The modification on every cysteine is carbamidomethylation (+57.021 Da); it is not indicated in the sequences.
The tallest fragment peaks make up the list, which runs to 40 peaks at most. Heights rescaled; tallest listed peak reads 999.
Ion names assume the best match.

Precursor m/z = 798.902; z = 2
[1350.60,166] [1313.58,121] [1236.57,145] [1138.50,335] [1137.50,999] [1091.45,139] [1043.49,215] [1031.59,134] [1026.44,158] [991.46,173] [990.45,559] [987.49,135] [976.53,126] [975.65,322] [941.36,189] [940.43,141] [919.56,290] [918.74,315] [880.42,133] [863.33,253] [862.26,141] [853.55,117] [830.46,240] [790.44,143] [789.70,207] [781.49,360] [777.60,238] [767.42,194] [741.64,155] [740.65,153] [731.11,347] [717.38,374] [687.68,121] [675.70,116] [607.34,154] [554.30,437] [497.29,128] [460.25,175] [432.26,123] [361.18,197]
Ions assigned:
497.29	y4
554.30	y5 +G
717.38	y6 +Y
830.46	y7 +L
990.45	y8 +C
1137.50	y9 +F
1236.57	y10 +V
1350.60	y11 +N
361.18	b3 +VFN
460.25	b4 +V
607.34	b5 +F
767.42	b6 +C
880.42	b7 +L
1043.49	b8 +Y
1313.58	b11 +GNV
863.33	b7-17
1026.44	b8-17
432.26	a4
789.70	precursor-18^2+
991.46	y8 iso1
1138.50	y9 iso1
Plausible peptides: {"VFNVFCLYGNVEK[Label:13C(6)15N(2)]": "near certain"}
Modified residues: a heavy SILAC label on K13; Molecular formula: C68[13C]6H109N15[15N]2O20S; Bonds covered: 9 of 12; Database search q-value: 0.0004; Order taken from the database: V1-F2, N10-V11, E12-K13

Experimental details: Sampled organism(s): Homo sapiens. Recorded for this sample: strain: 293T; material: cell lysate; extract: streptavidin affinity purification. Protease: trypsin. Spectra from LTQ Orbitrap Velos. Fragment m/z values are accurate only to about 0.5.